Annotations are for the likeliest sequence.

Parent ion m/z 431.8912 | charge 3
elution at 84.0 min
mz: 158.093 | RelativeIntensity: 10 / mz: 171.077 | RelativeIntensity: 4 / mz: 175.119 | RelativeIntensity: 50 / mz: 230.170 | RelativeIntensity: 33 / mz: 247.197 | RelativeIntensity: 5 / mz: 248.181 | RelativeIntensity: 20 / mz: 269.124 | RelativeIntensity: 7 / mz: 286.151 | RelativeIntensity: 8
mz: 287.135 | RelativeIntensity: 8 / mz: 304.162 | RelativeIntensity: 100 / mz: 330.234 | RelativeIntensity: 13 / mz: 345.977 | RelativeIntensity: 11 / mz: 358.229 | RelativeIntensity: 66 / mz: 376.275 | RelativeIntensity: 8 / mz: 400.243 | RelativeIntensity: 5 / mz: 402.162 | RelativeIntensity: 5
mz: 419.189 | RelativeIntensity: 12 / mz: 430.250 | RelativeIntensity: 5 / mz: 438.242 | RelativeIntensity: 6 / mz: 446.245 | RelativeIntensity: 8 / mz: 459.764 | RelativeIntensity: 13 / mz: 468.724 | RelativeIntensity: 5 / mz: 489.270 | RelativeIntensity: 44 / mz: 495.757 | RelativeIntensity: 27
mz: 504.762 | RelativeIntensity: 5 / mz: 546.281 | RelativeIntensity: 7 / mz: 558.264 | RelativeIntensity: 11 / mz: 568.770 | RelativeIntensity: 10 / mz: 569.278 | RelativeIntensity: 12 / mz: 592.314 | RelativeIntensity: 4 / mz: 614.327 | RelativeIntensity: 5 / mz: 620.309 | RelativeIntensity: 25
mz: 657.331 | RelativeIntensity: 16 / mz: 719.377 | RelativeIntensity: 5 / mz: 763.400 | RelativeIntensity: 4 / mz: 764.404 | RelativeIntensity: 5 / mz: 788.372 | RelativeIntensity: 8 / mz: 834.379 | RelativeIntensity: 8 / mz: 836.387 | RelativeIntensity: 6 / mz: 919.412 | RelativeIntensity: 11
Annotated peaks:
  175.119 y1 +R
  304.162 y2 +E
  419.189 y3 +D
  468.724 y7^2
  358.229 b1 +[TMT6plex]-Q
  489.270 b2 +M
  620.309 b3 +M
  719.377 b4 +V
  438.242 b5^2 +R
  495.757 b6^2 +D
  158.093 y1-NH3
  286.151 y2-H2O
  287.135 y2-NH3
  402.162 y3-NH3
  558.264 y4-NH3
  657.331 y5-NH3
  788.372 y6-NH3
  919.412 y7-NH3
  330.234 a1
  592.314 a3
  230.170 cleaved tag
Peptide: [TMT6plex]-QMMVRDER 0.99
Modifications: a TMT 6/10/11-plex tag on the N-terminus | Calculated monoisotopic mass: 1292.6532 Da | Cleavages seen: 7 of 7 | Protein's organism: Homo sapiens

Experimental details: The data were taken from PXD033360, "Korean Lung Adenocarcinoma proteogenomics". The sample is from Homo sapiens. Experimental condition: material: lung tissue; clinical group: never-smoker lung adenocarcinoma without EGFR or ALK alteration; extract: tryptic peptides, high-pH reversed-phase fraction, global proteome; fraction: 11. The proteins had been digested by trypsin. Instrument = Q Exactive; fragmentation = HCD.